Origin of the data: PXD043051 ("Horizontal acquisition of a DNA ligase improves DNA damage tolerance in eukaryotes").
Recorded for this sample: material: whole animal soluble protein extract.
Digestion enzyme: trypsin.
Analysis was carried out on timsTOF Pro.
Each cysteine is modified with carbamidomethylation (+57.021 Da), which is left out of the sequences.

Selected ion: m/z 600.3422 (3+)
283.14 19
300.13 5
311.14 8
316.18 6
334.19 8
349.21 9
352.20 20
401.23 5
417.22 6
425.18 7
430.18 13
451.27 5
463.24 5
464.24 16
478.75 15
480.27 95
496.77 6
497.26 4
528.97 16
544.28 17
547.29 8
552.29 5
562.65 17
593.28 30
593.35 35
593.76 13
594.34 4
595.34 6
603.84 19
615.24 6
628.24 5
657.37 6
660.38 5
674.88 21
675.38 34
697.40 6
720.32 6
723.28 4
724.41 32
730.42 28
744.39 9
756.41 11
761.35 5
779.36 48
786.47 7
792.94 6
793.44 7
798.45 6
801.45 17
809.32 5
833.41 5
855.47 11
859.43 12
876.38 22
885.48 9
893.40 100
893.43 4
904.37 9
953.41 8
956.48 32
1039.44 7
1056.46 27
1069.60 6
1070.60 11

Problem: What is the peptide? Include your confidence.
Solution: ITHVFVTSLAHLPAHR
Confidence: 99%

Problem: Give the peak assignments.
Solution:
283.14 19 ?
300.13 5 ?
311.14 8 ?
316.18 6 ?
334.19 8 b(3)-H2O
349.21 9 b(6)++
352.20 20 b(3)
401.23 5 y(7)++
417.22 6 ?
425.18 7 ?
430.18 13 ?
451.27 5 b(4)
463.24 5 y(4)-NH3
464.24 16 ?
478.75 15 ?
480.27 95 y(4)
496.77 6 ?
497.26 4 ?
528.97 16 y(14)+++
544.28 17 ?
547.29 8 ?
552.29 5 ?
562.65 17 y(15)+++
593.28 30 ?
593.35 35 y(5)
593.76 13 ?
594.34 4 precursor-H2O+++
595.34 6 ?
603.84 19 b(11)++
615.24 6 ?
628.24 5 ?
657.37 6 ?
660.38 5 b(12)++
674.88 21 y(12)++
675.38 34 ?
697.40 6 b(6)
720.32 6 ?
723.28 4 ?
724.41 32 y(13)++
730.42 28 y(6)
744.39 9 ?
756.41 11 ?
761.35 5 ?
779.36 48 ?
786.47 7 ?
792.94 6 y(14)++
793.44 7 y(14)++ M+1
798.45 6 b(7)
801.45 17 y(7)
809.32 5 ?
833.41 5 ?
855.47 11 ?
859.43 12 ?
876.38 22 ?
885.48 9 b(8)
893.40 100 ?
893.43 4 ?
904.37 9 ?
953.41 8 ?
956.48 32 ?
1039.44 7 ?
1056.46 27 ?
1069.60 6 b(10)
1070.60 11 ?